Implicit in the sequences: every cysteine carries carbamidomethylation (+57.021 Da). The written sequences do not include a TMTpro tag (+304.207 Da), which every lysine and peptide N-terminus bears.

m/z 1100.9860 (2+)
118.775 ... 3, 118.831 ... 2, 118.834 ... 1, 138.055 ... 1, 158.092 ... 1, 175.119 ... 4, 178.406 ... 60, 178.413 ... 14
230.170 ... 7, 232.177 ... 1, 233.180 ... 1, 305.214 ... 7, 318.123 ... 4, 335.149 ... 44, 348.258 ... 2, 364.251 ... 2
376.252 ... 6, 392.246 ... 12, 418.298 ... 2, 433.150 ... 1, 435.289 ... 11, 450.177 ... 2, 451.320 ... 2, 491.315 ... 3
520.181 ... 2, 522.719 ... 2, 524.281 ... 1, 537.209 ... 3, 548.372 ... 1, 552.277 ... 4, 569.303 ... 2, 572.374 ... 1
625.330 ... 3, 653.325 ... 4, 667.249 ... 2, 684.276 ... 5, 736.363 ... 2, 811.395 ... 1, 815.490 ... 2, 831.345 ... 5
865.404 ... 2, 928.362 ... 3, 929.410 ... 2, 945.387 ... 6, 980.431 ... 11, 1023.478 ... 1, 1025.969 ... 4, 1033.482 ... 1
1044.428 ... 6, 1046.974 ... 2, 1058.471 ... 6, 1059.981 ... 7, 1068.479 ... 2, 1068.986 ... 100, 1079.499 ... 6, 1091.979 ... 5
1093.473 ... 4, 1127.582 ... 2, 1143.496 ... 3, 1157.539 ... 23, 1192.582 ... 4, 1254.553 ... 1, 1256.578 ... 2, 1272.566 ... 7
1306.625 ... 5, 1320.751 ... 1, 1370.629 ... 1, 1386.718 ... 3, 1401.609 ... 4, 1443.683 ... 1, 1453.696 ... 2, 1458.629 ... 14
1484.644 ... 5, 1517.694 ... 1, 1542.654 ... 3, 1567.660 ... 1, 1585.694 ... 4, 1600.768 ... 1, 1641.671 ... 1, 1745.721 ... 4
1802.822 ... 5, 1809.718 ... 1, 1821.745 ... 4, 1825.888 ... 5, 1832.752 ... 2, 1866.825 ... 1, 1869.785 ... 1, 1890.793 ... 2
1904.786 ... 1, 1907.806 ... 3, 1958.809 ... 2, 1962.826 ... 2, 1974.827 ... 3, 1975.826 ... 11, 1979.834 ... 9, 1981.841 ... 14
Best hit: SCTM(ox)EDVLNFFSDCR, 0.99
Molecular formula: C85[13C]7H142N22[15N]2O32S3
Calculated mass: 2199.9560 Da
Precursor mass error: +0.7 ppm
Cleavages seen: 14 of 14
Protein: G-rich sequence factor 1 (GRSF1, Q12849)
Location: 160-174
Interpreted peaks: y1 175.12; y2 335.15; y3 450.18; y4 537.21; y5 684.28; y6 831.35; y7 945.39; y8 1058.47; y9 1157.54; y10 1272.57; y11 1401.61; y14 1809.72; b1 392.25; b2 552.28; b3 653.33; b5 929.41; b6 1044.43; b7 1143.50; b8 1256.58; b9 1370.63; b10 1517.69; b13 1866.83; y1-17 158.09; y2-17 318.12; y3-17 433.15; y4-17 520.18; y5-17 667.25; y7-17 928.36; y10-18 1254.55; y12-64 1484.64; y13-64 1585.69; y14-64 1745.72; b4-64 736.36; b5-64 865.40; b6-64 980.43; b7-64 1079.50; b8-64 1192.58; b9-64 1306.63; b10-64 1453.70; b11-64 1600.77; b13-64 1802.82; a1 364.25; a2 524.28; a3 625.33; precursor-64^2+ 1068.99; precursor-18^2+ 1091.98; whole tag 305.21

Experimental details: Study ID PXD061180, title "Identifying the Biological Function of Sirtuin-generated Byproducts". Taxon: Homo sapiens. The sample: strain: HCT116; material: cell lysate; extract: soluble fraction after 48-58 °C heat gradient; multiplexed treatments: water control, O-acetyl-ADP-ribose, ADP-ribose, nicotinamide, NAD, AMP (1 mM each). Protease for the digest: trypsin. Acquisition details: instrument Orbitrap Fusion Lumos, fragmentation HCD.